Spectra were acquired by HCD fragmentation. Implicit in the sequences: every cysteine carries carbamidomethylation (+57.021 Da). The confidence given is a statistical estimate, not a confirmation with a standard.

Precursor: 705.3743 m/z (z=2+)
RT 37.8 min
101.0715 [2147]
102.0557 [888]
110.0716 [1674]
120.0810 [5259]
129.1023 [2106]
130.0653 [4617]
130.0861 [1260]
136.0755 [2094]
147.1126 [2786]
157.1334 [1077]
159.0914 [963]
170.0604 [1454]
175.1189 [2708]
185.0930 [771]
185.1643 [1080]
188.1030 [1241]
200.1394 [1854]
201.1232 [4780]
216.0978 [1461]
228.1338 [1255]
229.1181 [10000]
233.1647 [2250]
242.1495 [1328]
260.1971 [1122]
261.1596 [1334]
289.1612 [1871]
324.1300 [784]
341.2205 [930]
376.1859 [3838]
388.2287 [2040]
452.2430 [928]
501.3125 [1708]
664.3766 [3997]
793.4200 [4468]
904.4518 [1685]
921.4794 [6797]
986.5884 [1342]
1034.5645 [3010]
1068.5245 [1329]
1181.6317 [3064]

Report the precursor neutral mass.
1408.734 Da; that is (m/z − 1.00728) times 2.

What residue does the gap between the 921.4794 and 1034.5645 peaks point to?
Difference 113.0851, in line with leucine or isoleucine (L/I) (residue mass 113.0841).

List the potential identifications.
VEFLQEYIVNR
Reliability: high, 99%

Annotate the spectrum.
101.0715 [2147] [Imm-Q]
102.0557 [888] [Imm-E]
110.0716 [1674] [?]
120.0810 [5259] [Imm-F]
129.1023 [2106] [?]
130.0653 [4617] [?]
130.0861 [1260] [?]
136.0755 [2094] [Imm-Y]
147.1126 [2786] [?]
157.1334 [1077] [?]
159.0914 [963] [?]
170.0604 [1454] [?]
175.1189 [2708] [y_1]
185.0930 [771] [?]
185.1643 [1080] [?]
188.1030 [1241] [?]
200.1394 [1854] [?]
201.1232 [4780] [a_2]
216.0978 [1461] [?]
228.1338 [1255] [?]
229.1181 [10000] [b_2]
233.1647 [2250] [int FL-CO]
242.1495 [1328] [int LQ]
260.1971 [1122] [?]
261.1596 [1334] [int FL]
289.1612 [1871] [y_2]
324.1300 [784] [?]
341.2205 [930] [?]
376.1859 [3838] [b_3]
388.2287 [2040] [y_3]
452.2430 [928] [?]
501.3125 [1708] [y_4]
664.3766 [3997] [y_5]
793.4200 [4468] [y_6]
904.4518 [1685] [y_7-NH3]
921.4794 [6797] [y_7]
986.5884 [1342] [?]
1034.5645 [3010] [y_8]
1068.5245 [1329] [?]
1181.6317 [3064] [y_9]

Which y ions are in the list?
y1, y2, y3, y4, y5, y6, y7, y8 and y9.